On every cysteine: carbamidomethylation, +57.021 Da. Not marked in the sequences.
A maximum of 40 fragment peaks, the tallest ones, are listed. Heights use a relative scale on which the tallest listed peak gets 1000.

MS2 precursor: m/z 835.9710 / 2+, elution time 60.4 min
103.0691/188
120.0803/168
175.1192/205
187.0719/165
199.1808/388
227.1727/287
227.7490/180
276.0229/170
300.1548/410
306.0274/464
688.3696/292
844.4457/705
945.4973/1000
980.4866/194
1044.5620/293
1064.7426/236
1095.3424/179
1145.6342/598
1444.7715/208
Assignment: ILIEGTVKNEKSDPK
Reliability: 90%
Chemical formula: C73H127N19O25 | Precursor error: +1.4 ppm | Explained intensity: 53% | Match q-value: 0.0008 | Protein match: Sodium channel regulatory subunit beta-4 (SCN4B, Q8IWT1) | Protein positions: 78-92 | Species: Homo sapiens
Explained peaks:
103.0691/188 [n/a]
120.0803/168 [n/a]
175.1192/205 [n/a]
187.0719/165 [int(EG)]
199.1808/388 [a_2]
227.1727/287 [b_2]
227.7490/180 [n/a]
276.0229/170 [n/a]
300.1548/410 [int(IEG)]
306.0274/464 [n/a]
688.3696/292 [n/a]
844.4457/705 [n/a]
945.4973/1000 [y_8]
980.4866/194 [n/a]
1044.5620/293 [y_9]
1064.7426/236 [n/a]
1095.3424/179 [n/a]
1145.6342/598 [y_10]
1444.7715/208 [y_13]

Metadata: Taxonomy: Homo sapiens. Experimental condition: run type: fraction series; material: kidney cortex biopsy, pooled; fraction: gel slice 03. Proteins were subjected to digestion with trypsin. Spectra from Q Exactive HF.